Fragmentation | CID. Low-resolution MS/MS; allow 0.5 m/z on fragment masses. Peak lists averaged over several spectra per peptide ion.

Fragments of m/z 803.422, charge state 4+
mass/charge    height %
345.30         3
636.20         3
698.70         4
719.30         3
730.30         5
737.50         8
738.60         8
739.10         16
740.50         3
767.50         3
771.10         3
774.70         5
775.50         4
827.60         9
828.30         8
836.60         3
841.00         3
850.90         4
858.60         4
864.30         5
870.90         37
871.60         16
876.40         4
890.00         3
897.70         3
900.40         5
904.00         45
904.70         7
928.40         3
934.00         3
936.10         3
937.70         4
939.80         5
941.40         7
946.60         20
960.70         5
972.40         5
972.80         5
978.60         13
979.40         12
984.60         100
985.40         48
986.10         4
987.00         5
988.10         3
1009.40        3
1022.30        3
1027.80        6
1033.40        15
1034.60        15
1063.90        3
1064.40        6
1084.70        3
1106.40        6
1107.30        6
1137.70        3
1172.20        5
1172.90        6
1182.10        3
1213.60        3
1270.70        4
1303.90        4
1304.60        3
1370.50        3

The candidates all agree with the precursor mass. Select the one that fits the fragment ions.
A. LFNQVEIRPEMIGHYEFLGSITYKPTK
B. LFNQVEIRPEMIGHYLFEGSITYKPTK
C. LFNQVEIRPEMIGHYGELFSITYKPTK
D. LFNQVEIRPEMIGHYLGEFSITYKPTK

Candidate D, LFNQVEIRPEMIGHYLGEFSITYKPTK. b and y ions matched: 16 for A, 15 for B, 16 for C and 18 for D.

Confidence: 99%
Annotation:
- y15 2+, 870.90
- y24 3+, 946.60
- y26 3+, 1033.40
- y25-H2O 3+ or y25-NH3 3+, 978.60
- y21 3+ or b7-NH3, 827.60
- y6, 737.50
- y8, 937.70
- y11, 1270.70
- y10, 1213.60
- y9, 1084.70
- y3, 345.30
- b19 2+, 1137.70